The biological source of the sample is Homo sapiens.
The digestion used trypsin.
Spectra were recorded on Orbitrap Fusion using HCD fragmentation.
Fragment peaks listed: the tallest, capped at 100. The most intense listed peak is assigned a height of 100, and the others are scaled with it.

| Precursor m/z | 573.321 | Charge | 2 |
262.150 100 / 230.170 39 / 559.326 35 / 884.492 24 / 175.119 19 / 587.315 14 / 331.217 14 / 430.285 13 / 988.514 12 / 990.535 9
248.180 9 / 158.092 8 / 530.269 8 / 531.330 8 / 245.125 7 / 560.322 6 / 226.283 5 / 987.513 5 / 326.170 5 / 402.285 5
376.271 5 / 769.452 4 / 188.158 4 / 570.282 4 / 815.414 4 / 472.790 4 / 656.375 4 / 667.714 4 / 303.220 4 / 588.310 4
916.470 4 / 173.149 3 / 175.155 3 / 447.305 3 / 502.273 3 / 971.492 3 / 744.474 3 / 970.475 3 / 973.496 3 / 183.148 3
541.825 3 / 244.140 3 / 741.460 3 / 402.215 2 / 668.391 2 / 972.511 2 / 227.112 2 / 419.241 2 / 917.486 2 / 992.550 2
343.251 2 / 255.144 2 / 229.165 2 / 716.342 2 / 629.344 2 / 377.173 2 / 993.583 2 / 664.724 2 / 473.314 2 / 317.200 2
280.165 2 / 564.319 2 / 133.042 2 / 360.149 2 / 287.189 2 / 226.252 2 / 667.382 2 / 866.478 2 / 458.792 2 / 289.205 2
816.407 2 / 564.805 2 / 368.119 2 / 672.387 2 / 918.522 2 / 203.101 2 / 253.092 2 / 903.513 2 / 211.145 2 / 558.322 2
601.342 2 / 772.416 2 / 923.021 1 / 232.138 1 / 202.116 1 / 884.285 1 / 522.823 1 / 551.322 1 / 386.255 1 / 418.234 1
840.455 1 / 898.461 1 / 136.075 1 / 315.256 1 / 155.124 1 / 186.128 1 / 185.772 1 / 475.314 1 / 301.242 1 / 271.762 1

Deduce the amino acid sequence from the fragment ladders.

The precursor has m/z 573.321 and charge 2+, which gives a neutral mass of 1144.627 Da.

Starting from water plus a proton (19.018), the y series reads from the C-terminus:
y1 175.119: +156.101 = R
y2 262.150: +87.031 = S
y3 377.173: +115.023 = D
y5 587.315: +210.142 = a gap that may be L/I + P (this step gives no order)
y7 815.414: +228.099 = a gap that may be D + L/I, or E + V, or M + P, or N + N (this step gives no order)
Mass difference, last y ion to MH+: 330.22 = T with the terminal +229.16

With a proton (1.007) as the starting point, the b ladder from the N-terminus reads:
b1 331.217: +330.210 = T with the terminal +229.16
b2 430.285: +99.068 = V
b3 559.326: +129.041 = E
b4 656.375: +97.049 = P
b5 769.452: +113.077 = L/I
b6 884.492: +115.040 = D
MH+ less water exceeds the last b ion by 243.13, corresponding to a gap that may be R + S (this step gives no order)

The matched peptide reads [+229.1629]-TVEPLDSR and has a calculated mass of 1144.629 Da. The steps do not tell L from I, so the letters chosen there are not shown by the ladders.

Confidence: firm
Explained peaks:
ion	m/z
y1-NH3	158.09
y1	175.12
int. PL-CO	183.15
int. PL	211.15
whole tag	230.17
y2-H2O	244.14
y2-NH3	245.13
y2	262.15
a1	303.22
int. VEP	326.17
b1	331.22
y3-NH3	360.15
y3	377.17
a2	402.29
b2	430.29
a3	531.33
b3	559.33
parent-H2O^2	564.32
parent-NH3^2	564.81
y5-NH3	570.28
y5	587.32
b4	656.38
b5	769.45
y7	815.41
b6-H2O	866.48
b6	884.49